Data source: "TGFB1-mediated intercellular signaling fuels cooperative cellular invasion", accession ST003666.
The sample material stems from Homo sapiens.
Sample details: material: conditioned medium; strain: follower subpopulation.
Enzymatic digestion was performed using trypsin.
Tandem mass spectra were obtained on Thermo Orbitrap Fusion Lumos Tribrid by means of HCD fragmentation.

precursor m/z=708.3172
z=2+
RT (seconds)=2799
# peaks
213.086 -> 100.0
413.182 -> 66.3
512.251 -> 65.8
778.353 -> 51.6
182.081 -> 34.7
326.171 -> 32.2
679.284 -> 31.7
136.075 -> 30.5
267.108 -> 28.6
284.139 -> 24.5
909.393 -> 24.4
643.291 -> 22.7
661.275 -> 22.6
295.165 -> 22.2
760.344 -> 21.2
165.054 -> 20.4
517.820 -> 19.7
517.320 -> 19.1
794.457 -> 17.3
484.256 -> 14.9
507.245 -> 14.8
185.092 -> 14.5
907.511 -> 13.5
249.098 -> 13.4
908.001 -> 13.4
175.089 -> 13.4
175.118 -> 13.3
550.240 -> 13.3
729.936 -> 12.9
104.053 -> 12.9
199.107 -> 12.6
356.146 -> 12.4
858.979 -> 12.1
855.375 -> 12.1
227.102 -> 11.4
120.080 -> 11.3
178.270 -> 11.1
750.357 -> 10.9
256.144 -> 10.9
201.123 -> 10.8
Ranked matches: {"EHPWEVMPDLY": 0.99}
Calculated monoisotopic mass: 1414.6227 Da | Precursor error: -2.0 ppm | Intensity explained: 56% | Bonds covered: 7 of 10 | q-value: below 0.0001 | Precursor neutral mass: 1414.620 Da | Peptide ends: one end was not made by the enzyme
Fragment matches: y1 (182.081), y2 (295.165), y4 (507.245), b2 (267.108), b4 (550.240), b5 (679.284), b6 (778.353), b7 (909.393), b2-H2O (249.098), b5-H2O (661.275), b6-H2O (760.344), a6 (750.357), internal PDL (326.171), internal PWE (413.182), internal PWEV (512.251), internal PWEVM (643.291), immonium M (104.053), immonium Y (136.075)